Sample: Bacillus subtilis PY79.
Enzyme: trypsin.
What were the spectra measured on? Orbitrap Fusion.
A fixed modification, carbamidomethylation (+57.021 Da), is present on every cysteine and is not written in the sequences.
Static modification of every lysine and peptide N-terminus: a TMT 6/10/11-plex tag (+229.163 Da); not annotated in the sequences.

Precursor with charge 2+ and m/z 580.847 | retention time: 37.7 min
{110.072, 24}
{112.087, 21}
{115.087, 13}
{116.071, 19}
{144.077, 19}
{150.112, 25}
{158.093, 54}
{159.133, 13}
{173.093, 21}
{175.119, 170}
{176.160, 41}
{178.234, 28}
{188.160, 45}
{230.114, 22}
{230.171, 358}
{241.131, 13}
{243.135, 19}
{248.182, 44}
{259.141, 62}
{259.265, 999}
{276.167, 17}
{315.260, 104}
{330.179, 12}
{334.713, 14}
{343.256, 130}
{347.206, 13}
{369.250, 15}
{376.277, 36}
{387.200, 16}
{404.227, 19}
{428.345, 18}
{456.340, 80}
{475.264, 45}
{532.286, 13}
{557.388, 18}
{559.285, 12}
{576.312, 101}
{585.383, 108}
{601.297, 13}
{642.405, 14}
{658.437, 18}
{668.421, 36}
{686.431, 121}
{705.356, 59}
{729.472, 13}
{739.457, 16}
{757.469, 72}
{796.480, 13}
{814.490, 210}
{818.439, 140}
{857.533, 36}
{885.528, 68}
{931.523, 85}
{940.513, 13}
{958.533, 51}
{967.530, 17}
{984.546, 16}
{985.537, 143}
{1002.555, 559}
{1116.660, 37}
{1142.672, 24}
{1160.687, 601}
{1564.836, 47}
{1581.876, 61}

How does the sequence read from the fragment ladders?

Precursor: m/z 580.847; charge: 2+; neutral mass: 1159.679 Da.

y series read C-terminus first; origin at water plus a proton (19.018):
y1 175.119: +156.101 = R
y2 276.167: +101.048 = T
y3 347.206: +71.039 = A
y4 404.227: +57.021 = G
y5 475.264: +71.037 = A
y6 576.312: +101.048 = T
y7 705.356: +129.044 = E
y8 818.439: +113.083 = L/I
Beyond the last y ion, up to the whole peptide (MH+): 342.25 = L/I with the terminal +229.16

b series | from N-terminus | start H+ (1.007):
b1 343.256: +342.249 = L/I with the terminal +229.16
b2 456.340: +113.084 = L/I
b3 585.383: +129.043 = E
b4 686.431: +101.048 = T
b5 757.469: +71.038 = A
b6 814.490: +57.021 = G
b7 885.528: +71.038 = A
MH+ minus water minus the last b ion: 257.15 = a gap that fits R + T (order open)

With a calculated mass of 1159.676 Da, LLETAGATR is the matched peptide. The mass differences alone cannot distinguish L from I.

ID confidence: near certain, 99%
Peak labels: 175.119 is y1, 276.167 is y2, 347.206 is y3, 404.227 is y4, 475.264 is y5, 576.312 is y6, 705.356 is y7, 818.439 is y8, 343.256 is b1, 456.340 is b2, 585.383 is b3, 686.431 is b4, 757.469 is b5, 814.490 is b6, 885.528 is b7, 158.093 is y1-NH3, 259.141 is y2-NH3, 330.179 is y3-NH3, 387.200 is y4-NH3, 559.285 is y6-NH3, 668.421 is b4-H2O, 739.457 is b5-H2O, 796.480 is b6-H2O, 315.260 is a1, 428.345 is a2, 557.388 is a3, 658.437 is a4, 729.472 is a5, 857.533 is a7, 1160.687 is precursor, 230.114 is internal TAG, 112.087 is imm. R-NH3, 230.171 is tag ion